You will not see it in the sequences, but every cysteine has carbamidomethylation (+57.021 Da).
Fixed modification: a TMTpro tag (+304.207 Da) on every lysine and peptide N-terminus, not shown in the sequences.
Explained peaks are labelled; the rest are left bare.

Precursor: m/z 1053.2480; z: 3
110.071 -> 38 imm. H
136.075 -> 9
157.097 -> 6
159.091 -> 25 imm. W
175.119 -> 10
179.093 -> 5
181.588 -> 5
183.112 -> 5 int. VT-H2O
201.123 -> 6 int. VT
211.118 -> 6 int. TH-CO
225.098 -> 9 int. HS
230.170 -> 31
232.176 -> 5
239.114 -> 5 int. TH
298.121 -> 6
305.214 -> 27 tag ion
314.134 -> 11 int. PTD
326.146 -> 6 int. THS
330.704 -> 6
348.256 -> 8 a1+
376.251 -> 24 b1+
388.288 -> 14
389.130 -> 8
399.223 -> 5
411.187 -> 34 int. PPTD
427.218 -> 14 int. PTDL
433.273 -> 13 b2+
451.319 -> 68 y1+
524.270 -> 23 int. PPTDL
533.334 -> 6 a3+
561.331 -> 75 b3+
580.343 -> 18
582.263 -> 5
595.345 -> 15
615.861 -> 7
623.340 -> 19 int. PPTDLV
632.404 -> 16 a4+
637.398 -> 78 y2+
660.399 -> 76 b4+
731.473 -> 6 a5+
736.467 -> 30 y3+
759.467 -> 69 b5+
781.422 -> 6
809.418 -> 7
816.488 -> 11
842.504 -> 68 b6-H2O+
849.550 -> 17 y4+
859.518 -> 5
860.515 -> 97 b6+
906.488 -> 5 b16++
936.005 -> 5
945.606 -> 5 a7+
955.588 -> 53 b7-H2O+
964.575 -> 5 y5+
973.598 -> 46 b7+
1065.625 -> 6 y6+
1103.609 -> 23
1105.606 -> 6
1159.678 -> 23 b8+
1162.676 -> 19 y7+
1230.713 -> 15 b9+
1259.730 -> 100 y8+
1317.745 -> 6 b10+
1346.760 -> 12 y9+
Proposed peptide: AGQVVTIWASGAGATHSPPTDLVWK (99%)
Molecular formula: C132[13C]14H227N33[15N]4O40
Precursor mass error: +0.1 ppm
Explained intensity: 84%
Cleavages seen: 19 of 24
Protein's organism: Mus musculus
Residues the ladder does not order: G11-H16

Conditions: Sample from Mus musculus. Sample details: material: chondrocytes; extract: total protein (unenriched); fraction: 04. Proteolysis was carried out with trypsin. Data acquired on Orbitrap Fusion Lumos.